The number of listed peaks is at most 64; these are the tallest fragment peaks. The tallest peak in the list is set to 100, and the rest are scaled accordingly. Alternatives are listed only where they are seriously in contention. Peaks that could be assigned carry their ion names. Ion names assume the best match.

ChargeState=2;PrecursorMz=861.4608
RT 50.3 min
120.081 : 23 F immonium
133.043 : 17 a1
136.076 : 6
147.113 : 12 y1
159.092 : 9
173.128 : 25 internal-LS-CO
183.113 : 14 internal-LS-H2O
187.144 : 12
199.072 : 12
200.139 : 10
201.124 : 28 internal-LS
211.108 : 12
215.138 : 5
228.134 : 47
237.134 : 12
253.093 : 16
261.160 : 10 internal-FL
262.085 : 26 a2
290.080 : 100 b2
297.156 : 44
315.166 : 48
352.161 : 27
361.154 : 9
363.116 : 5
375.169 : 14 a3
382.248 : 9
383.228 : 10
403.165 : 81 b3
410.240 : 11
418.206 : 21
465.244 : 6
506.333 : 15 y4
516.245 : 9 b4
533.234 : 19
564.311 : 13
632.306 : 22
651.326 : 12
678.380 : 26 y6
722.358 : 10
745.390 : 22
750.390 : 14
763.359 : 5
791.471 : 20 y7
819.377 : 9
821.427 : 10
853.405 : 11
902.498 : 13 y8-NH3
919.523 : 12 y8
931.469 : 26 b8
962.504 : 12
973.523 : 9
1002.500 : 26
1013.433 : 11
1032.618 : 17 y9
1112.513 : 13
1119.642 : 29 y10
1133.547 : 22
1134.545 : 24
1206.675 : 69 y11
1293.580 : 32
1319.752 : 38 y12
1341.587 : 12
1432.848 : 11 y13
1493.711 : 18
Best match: C[Carbamidomethyl]EILSSLQIGDFLVK - 99%
Chemical formula: C77H128N18O24S | Theoretical neutral mass: 1720.9070 Da | Cleavages seen: 10 of 14
Looks chimeric with: LNSLC[Carbamidomethyl]MAWLVDHVY (2+, m/z 860.92): 228.134: b2 | 315.166: b3 | 418.206: y3 | 533.234: y4 | 632.306: y5 | 745.390: y6 | 1002.500: y8 | 1133.547: y9 | 1293.580: y10

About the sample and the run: Sample species: Homo sapiens. Sample details: run type: fraction series; strain: Hep3B; material: cells; health: hepatocellular carcinoma; method: Q Exactive, data-dependent LC-MS/MS; fraction: fraction 16. Fragmentation method: HCD.